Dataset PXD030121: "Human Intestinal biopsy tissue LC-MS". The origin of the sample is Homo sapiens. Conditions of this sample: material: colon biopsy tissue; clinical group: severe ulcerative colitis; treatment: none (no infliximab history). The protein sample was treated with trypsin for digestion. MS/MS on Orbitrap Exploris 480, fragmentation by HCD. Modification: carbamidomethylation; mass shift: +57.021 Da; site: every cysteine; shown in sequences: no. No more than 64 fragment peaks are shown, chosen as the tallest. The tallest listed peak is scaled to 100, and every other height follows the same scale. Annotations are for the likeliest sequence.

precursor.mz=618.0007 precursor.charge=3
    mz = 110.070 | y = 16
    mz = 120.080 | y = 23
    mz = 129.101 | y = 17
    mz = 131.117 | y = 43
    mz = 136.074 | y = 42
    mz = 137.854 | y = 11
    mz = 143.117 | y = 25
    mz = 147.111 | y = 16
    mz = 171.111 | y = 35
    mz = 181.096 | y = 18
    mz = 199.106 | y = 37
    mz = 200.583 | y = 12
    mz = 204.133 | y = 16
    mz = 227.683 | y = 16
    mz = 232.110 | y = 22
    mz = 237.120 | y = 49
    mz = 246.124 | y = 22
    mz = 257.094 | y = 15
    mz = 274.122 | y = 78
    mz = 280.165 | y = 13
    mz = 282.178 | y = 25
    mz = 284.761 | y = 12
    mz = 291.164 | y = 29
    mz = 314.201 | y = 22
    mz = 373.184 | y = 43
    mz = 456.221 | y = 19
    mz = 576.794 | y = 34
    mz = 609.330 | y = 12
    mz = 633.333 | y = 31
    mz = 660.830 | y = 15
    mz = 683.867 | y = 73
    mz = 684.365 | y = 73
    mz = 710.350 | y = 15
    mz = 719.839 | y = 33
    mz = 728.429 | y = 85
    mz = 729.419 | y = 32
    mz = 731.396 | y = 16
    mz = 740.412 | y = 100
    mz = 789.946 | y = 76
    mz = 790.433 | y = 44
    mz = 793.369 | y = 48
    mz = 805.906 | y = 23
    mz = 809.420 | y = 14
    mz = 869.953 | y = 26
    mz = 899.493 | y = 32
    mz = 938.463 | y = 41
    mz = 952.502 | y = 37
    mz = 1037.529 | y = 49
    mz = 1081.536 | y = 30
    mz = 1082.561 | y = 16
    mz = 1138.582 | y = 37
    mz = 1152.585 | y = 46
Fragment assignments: 147.111 is y1 +K; 204.133 is y2 +G; 291.164 is y3 +S; 728.429 is y7; 952.502 is y9 +SH; 1081.536 is y10 +E; 1152.585 is y11 +A; 576.794 is y11 2+; 633.333 is y12 2+ +L; 683.867 is y13 2+ +T; 740.412 is y14 2+ +I; 789.946 is y15 2+ +V; 869.953 is y16 2+ +C; 274.122 is b2 +IC; 373.184 is b3 +V; 129.101 is y1-H2O; 731.396 is y14-H2O 2+; 246.124 is a2; 110.070 is immonium H; 684.365 is y13 2+ M+1
Best hit: ICVITLAESHPVLQSGK (0.99)
Modifications: only the fixed ones
Theoretical neutral mass: 1850.9924 Da
Precursor error: -6.6 ppm
Bonds covered: 12 of 16
Neutral mass: 1850.980 Da
Order not shown by the fragments: S9-H10, P11-Q14